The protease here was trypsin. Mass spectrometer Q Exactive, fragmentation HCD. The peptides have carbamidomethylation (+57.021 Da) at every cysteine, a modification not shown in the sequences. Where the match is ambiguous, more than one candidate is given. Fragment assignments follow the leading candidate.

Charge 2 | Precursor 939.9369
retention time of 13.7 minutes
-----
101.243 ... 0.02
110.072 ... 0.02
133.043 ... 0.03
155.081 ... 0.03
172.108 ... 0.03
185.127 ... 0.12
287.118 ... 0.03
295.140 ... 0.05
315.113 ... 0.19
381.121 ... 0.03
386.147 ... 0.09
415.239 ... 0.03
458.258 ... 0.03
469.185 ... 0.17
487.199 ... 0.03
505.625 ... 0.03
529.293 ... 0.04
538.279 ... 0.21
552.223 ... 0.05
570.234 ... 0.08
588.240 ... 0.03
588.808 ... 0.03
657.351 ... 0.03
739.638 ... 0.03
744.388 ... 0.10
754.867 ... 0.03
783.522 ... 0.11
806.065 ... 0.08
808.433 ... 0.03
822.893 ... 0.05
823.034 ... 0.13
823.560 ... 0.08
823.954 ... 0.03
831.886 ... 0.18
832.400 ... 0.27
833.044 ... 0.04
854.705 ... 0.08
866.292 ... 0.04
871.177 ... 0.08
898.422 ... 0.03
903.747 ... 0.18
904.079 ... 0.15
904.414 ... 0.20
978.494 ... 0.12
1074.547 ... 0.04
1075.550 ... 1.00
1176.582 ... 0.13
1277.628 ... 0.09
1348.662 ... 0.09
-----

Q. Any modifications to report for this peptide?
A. Yes. Reportable: a heavy SILAC label on R18.

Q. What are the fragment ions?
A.
110.072: Imm-H
133.043: Imm-C(cam)
155.081: internal-PG
185.127: y1
315.113: internal-PGC
386.147: internal-PGCA
458.258: y4
529.293: y5
538.279: y10²⁺
588.240: internal-PGCATT
588.808: y11²⁺
657.351: y6
744.388: y7
754.867: y14²⁺
822.893: y16-H2O²⁺
831.886: y16²⁺
978.494: y9
1075.550: y10
1176.582: y11
1277.628: y12
1348.662: y13

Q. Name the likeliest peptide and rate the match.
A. DTPGCATTPPHSQASSVR(+10.01)
Est. probability: 0.99

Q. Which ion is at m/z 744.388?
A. The ion at m/z 744.388 is y7, corresponding to the last 7 residues (SQASSVR), charge 1+.

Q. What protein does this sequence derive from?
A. TATA box-binding protein-associated factor RNA polymerase I subunit C (TAF1C, Q15572), residues 827 to 844.

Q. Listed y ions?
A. y1, y4, y5, y6, y7, y9, y10, y11, y12, y13, y14 and y16.

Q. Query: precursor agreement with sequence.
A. Calculated m/z 939.9355 implies an error of +1.4 ppm.